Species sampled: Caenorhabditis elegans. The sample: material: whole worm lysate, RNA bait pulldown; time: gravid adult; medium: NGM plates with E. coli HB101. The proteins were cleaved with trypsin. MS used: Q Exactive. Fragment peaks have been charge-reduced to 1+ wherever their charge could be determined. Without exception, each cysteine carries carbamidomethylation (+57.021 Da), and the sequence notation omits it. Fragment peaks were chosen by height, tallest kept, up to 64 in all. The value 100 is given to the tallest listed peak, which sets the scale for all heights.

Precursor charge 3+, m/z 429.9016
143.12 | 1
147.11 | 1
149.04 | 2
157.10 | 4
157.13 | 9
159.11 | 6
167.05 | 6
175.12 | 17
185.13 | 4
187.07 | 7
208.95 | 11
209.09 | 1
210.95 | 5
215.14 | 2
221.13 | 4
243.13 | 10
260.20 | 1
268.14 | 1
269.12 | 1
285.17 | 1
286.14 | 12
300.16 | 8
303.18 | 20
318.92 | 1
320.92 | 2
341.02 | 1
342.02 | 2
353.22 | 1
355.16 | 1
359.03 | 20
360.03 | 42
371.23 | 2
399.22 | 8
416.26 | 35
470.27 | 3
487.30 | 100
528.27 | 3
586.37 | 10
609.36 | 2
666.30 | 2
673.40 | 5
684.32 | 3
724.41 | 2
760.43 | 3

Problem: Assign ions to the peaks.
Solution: y1 at 175.12, y2 at 303.18, y3 at 416.26, y4 at 487.30, y5 at 586.37, y6 at 673.40, y7 at 760.43, b2 at 157.10, b3 at 286.14, b4 at 399.22, b5 at 528.27, y2-18 at 285.17, y4-17 at 470.27, b7-18 at 684.32, a4 at 371.23, int. AL-28 at 157.13, int. AL at 185.13, int. GE at 187.07, int. EL-28 at 215.14, int. EL at 243.13, int. GEL at 300.16

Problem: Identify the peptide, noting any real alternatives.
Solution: VGELESSVALQR - 0.99

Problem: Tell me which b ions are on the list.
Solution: b2, b3, b4 and b5.

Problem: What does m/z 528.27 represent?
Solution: Peak m/z 528.27 -> b5: the first 5 residues (VGELE), charge 1+.

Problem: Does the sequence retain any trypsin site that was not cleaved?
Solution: No site was missed.

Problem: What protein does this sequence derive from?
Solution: AMPK1_CBM domain-containing protein (CELE_F46H5.7, H2L049), residues 401 to 412.